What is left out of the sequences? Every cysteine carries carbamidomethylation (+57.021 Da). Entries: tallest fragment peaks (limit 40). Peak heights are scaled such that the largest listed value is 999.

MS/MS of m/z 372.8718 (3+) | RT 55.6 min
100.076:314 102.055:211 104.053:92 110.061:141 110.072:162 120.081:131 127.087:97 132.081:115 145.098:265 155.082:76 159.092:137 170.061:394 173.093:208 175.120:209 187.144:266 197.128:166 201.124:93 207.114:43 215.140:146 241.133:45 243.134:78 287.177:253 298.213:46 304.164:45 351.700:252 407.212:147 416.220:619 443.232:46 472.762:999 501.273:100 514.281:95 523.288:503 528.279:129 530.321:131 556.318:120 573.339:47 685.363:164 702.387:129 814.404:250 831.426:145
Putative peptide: ATIEELRER
Confidence: very high
Error: +0.1 ppm
Intensity explained: 73%
Source protein: E3 ubiquitin-protein ligase UHRF2 (UHRF2, Q96PU4)
Protein positions: 23-31
Observed mass: 1115.594 Da
Ion assignments: y7^2+ = 472.762, y6^2+ = 416.220, y8^2+ = 523.288, internal-TI-CO = 187.144, a2 = 145.098, y4^2+ = 287.177, y5^2+ = 351.700, y6-NH3 = 814.404, E immonium = 102.055, y1 = 175.120, b2 = 173.093, internal-TI-H2O = 197.128, y5-NH3 = 685.363, y6-H2O^2+ = 407.212, internal-TI = 215.140, y6 = 831.426, y5 = 702.387, internal-EELR = 528.279, y4-NH3 = 556.318, y8-H2O^2+ = 514.281, internal-IE = 243.134, b2-H2O = 155.082, y4 = 573.339, y3-NH3 = 443.232, y2 = 304.164

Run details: Material from Homo sapiens was analysed. Experimental condition: material: cultured cells; method: SILAC triplex (light, medium, heavy), Q Exactive HCD DDA; mixed cell types: embryonic stem cells, embryonic stem cell-derived MSC, bone marrow-derived MSC; extract: nuclear protein fraction; fraction: 2. Protein cleavage by trypsin. Fragmentation used: HCD.